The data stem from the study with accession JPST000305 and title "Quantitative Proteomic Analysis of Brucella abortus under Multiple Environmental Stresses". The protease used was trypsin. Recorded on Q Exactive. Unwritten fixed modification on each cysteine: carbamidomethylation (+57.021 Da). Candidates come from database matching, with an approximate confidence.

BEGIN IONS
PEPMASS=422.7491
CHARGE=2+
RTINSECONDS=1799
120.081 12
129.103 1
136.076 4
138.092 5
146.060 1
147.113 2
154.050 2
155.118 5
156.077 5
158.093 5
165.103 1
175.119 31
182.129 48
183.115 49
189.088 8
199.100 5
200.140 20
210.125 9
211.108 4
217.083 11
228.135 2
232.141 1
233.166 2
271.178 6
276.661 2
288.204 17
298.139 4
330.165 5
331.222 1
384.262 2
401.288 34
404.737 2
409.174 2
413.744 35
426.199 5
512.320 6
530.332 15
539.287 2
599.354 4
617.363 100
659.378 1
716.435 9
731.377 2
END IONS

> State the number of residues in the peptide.
7 residues in total.

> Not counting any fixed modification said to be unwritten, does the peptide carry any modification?
None.

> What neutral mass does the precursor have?
843.484 Da, found by subtracting 1.00728 from the m/z and multiplying the difference by 2.

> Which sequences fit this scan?
QVSEILR
Estimated confidence: 99%
Also possible: none found

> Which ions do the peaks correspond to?
158.09: y1-17, 175.12: y1, 189.09: SE-28 internal, 200.14: a2, 210.13: b2-18, 211.11: b2-17, 217.08: SE internal, 228.14: b2, 271.18: y2-17, 288.20: y2, 298.14: b3-17, 330.17: SEI internal, 384.26: y3-17, 401.29: y3, 413.74: precursor-18(2+), 426.20: b4-18, 512.32: y4-18, 530.33: y4, 539.29: b5-18, 599.35: y5-18, 617.36: y5, 716.44: y6

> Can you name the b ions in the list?
b2.

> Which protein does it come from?
ABC transporter, ATP-binding protein (BruAb1_0006, Q57G05), residues 123 to 129.